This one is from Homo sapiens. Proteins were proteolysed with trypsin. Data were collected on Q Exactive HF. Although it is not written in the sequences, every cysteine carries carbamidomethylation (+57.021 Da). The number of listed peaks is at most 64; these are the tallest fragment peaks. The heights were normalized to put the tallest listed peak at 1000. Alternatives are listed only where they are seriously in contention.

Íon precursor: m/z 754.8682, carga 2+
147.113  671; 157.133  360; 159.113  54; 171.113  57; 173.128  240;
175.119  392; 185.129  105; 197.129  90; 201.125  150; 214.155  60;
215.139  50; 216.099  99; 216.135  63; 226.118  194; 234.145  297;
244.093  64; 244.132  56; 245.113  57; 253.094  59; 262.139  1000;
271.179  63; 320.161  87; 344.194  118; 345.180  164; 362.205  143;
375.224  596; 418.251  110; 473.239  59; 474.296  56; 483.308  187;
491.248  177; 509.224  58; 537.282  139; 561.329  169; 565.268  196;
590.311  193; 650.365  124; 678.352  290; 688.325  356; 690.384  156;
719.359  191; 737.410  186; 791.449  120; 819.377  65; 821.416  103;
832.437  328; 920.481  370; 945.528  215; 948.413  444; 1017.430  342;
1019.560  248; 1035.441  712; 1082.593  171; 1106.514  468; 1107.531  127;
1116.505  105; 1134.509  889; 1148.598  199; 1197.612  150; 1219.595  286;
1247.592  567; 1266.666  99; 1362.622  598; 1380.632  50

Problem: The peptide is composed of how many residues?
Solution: Length: 13 residues.

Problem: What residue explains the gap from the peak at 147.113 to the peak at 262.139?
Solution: The spacing comes out at 115.026. That corresponds to aspartate (D), residue mass 115.027.

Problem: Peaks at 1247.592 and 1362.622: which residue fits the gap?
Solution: Gap: 115.030 | Match: aspartate (D) | Residue mass: 115.027

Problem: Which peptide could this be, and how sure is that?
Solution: SLSREDMESVLDK
Chance of being right: 99%
Other contenders: -

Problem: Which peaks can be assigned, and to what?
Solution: 147.113 = y1, 262.139 = y2, 375.224 = y3, 474.296 = y4, 561.329 = y5, 821.416 = y7, 201.125 = b2, 688.325 = b6, 819.377 = b7, 948.413 = b8, 1035.441 = b9, 1134.509 = b10, 1247.592 = b11, 1362.622 = b12, 244.132 = y2-H2O, 245.113 = y2-NH3, 1017.430 = b9-H2O, 509.224 = b9-H2O++, 1116.505 = b10-H2O, 173.128 = a2, 1106.514 = a10, 1219.595 = a11

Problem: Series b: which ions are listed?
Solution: b2, b6, b7, b8, b9, b10, b11 and b12.

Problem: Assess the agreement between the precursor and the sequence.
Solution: Taking 754.8667 as the calculated m/z, the error equals +2.0 ppm.

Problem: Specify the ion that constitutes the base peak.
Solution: At m/z 262.139: y2, corresponding to the last 2 residues (DK), charge 1+.